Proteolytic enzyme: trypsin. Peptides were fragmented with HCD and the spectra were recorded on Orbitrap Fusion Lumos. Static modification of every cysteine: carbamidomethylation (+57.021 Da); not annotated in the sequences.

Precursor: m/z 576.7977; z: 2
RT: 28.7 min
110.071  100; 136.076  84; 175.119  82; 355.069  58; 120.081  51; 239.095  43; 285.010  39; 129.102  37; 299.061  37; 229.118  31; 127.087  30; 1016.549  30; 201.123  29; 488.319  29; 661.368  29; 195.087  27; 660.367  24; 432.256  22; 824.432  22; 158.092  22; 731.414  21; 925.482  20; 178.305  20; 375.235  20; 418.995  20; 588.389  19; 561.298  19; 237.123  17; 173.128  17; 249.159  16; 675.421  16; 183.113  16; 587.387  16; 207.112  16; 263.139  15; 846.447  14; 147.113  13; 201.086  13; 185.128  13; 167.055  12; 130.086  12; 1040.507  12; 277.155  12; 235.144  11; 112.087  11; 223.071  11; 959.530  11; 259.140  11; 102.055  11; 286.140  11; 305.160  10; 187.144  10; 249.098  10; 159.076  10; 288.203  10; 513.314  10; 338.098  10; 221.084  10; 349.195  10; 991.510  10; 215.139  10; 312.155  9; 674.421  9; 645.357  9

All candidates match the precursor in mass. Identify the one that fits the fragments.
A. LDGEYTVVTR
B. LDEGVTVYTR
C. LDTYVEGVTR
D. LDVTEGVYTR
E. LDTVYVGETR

Answer: C
How many b and y ions does each candidate match? 4 for A, 2 for B, 6 for C, 2 for D and 3 for E.

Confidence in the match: 99%
Peak assignments: 175.119 -> y1 +R, 375.235 -> y3 +VT, 432.256 -> y4 +G, 561.298 -> y5 +E, 660.367 -> y6 +V, 229.118 -> b2 +LD, 158.092 -> y1-NH3, 259.140 -> y2-NH3, 312.155 -> b3-H2O, 201.123 -> a2, 286.140 -> VEG internal, 102.055 -> immonium E, 112.087 -> immonium R-NH3, 136.076 -> immonium Y